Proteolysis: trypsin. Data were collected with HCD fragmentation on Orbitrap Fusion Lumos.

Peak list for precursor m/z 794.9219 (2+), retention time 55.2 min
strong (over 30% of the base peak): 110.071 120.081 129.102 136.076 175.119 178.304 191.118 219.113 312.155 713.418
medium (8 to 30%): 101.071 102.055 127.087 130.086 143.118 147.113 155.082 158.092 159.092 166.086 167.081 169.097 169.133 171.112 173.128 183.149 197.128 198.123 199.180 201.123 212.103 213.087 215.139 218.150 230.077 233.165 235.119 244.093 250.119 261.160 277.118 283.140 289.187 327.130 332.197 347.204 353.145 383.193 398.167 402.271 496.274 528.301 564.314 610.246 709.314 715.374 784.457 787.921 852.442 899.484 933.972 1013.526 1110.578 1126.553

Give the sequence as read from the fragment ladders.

Precursor at m/z 794.9219 and 2+, hence neutral mass 1587.829 Da.

y ladder, read from the C-terminal end, beginning with water plus a proton (19.018):
y1 147.113: +128.095 = K
y2 218.150: +71.037 = A
y3 289.187: +71.037 = A
y4 402.271: +113.084 = L/I
y(n) 713.418: +311.147 = a gap, left open
y(n) 784.457: +71.039 = A
y(n) 899.484: +115.027 = D
y(n) 1013.526: +114.042 = N
y(n) 1110.578: +97.052 = P
How far from the last y ion to MH+? 478.26 = a gap, left open

Start at 1.007 (a proton) and follow the b series from the N-terminus:
b2 219.113: +218.106 = a gap that may be A + F (this step gives no order)
b3 332.197: +113.084 = L/I

b 332.197 plus y 1110.578 differs from the neutral mass plus two protons by 147.07 = F

Result: {218.106}LFPNDA{311.147}LAAK, incomplete where a mass is shown. L = Leu or Ile.

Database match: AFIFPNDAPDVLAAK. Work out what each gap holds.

218.106: AF, 218.106 by calculation
311.147: PDV, 311.148 by calculation
Total: 1587.830 Da calculated, 1587.829 Da from the precursor.

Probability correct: 0.99
Annotated peaks: y1 +K 147.113, y2 +A 218.150, y3 +A 289.187, y4 +L 402.271, y7 +PDV 713.418, y8 +A 784.457, y9 +D 899.484, y10 +N 1013.526, y11 +P 1110.578, b2 +AF 219.113, b3 +I 332.197, y1-H2O 129.102, y1-NH3 130.086, y2-NH3 201.123, a2 191.118, int PDV 312.155, int PND 327.130, int APDV 383.193, int PNDA 398.167, int PDVLA 496.274, int PNDAPD 610.246, F immonium 120.081